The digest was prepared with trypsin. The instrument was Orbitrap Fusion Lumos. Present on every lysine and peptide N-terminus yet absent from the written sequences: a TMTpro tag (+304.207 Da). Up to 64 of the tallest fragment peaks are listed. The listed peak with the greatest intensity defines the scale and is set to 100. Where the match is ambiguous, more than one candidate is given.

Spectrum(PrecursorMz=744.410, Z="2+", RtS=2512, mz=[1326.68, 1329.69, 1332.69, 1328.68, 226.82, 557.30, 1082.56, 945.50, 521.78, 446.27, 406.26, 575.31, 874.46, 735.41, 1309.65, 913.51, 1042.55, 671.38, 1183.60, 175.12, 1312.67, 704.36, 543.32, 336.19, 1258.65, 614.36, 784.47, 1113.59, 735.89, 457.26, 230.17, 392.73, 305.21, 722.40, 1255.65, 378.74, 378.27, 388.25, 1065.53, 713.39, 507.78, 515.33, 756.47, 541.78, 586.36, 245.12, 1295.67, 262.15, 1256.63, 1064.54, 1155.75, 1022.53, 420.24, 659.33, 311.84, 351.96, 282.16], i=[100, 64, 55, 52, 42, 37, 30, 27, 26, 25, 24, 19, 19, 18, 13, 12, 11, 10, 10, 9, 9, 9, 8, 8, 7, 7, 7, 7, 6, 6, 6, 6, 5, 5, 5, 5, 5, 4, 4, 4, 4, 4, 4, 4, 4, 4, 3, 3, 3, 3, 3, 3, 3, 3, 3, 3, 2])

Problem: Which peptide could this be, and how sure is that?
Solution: THAGIEQ[Deamidated]AISR
ID confidence: secure
Next best: none

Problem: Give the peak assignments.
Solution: 557.30 -> b8++, 1082.56 -> y10, 945.50 -> y9, 521.78 -> b7++, 446.27 -> y4, 406.26 -> b1, 575.31 -> y5, 874.46 -> y8, 735.41 -> precursor-H2O++, 913.51 -> b6, 1042.55 -> b7, 671.38 -> b4, 175.12 -> y1, 704.36 -> y6, 543.32 -> b2, 614.36 -> b3, 784.47 -> b5, 1113.59 -> b8, 735.89 -> precursor-NH3++, 457.26 -> b6++, 392.73 -> b5++, 305.21 -> intact tag, 378.27 -> a1, 1065.53 -> y10-NH3, 515.33 -> a2, 756.47 -> a5, 541.78 -> y10++, 586.36 -> a3, 245.12 -> y2-NH3, 262.15 -> y2, 1064.54 -> y10-H2O

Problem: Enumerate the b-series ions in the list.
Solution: b1, b2, b3, b4, b5, b6, b7 and b8.

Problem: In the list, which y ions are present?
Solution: y1, y2, y4, y5, y6, y8, y9 and y10.

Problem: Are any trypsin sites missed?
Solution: No site was missed.